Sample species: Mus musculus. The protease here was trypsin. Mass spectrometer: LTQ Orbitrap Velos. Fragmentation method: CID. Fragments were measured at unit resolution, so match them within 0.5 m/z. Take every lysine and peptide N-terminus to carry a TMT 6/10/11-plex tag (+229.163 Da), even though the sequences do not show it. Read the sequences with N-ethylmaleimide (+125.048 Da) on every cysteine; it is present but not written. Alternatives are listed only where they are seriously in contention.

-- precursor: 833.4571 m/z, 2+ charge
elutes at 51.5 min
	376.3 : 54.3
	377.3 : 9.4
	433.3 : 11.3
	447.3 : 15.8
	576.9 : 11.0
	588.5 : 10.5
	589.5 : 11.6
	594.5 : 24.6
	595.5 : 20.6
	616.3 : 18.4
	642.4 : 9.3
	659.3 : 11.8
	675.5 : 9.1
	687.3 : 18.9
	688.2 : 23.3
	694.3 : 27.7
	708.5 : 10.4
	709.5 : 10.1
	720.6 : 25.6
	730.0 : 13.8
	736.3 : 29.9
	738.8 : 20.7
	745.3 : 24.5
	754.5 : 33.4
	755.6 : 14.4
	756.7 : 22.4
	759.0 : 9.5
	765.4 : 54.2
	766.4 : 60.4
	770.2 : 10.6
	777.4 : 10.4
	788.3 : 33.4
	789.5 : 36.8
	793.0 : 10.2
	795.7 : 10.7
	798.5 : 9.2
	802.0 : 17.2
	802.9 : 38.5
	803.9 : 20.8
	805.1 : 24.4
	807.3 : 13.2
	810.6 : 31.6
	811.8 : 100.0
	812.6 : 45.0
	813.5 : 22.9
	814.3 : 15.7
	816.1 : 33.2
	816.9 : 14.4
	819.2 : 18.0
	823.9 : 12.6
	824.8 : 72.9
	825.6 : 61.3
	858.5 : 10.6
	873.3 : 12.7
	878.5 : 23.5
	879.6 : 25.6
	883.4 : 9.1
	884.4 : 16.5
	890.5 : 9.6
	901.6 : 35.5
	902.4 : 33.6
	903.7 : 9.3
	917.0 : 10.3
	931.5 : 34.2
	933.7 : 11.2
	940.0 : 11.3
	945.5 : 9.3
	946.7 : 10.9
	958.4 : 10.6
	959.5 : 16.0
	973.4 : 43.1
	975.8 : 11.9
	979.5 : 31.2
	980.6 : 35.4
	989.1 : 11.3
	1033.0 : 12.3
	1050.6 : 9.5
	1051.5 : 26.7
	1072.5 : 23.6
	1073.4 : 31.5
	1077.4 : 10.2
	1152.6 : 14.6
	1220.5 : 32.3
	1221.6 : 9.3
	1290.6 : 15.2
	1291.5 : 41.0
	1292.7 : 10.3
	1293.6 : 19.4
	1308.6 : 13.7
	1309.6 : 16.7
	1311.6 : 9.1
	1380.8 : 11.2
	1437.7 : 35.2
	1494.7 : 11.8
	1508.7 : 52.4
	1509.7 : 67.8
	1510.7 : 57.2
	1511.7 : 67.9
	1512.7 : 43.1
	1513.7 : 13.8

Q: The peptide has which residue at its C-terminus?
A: K = lysine.

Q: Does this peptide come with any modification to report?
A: The answer is no.

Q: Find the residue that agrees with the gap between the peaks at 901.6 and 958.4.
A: Gap of 56.8 observed, consistent with residue mass 57.0 for glycine (G).

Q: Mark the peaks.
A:
376.3,y1 +K
447.3,y2 +A
594.5,y3 +F
708.5,y4 +N
765.4,y5 +G
878.5,y6 +L
979.5,y7 +T
1050.6,y8 +A
616.3,b3 +GCT
687.3,b4 +A
788.3,b5 +T
901.6,b6 +L
958.4,b7 +G
1072.5,b8 +N
1290.6,b10 +FA
883.4,b6-H2O
659.3,a4
824.8,parent-H2O^2
377.3,y1 13C

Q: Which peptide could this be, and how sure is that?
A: GCTATLGNFAK, probability 0.99

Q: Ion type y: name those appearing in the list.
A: y1, y2, y3, y4, y5, y6, y7 and y8.

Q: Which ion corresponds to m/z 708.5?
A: At m/z 708.5 the ion is y4, which denotes the last 4 residues (NFAK), charge 1+.

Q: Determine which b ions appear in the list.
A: b3, b4, b5, b6, b7, b8 and b10.

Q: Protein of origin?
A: Small ribosomal subunit protein uS5 (Rps2, P25444), residues 228 to 238 (shared; other genes: 1).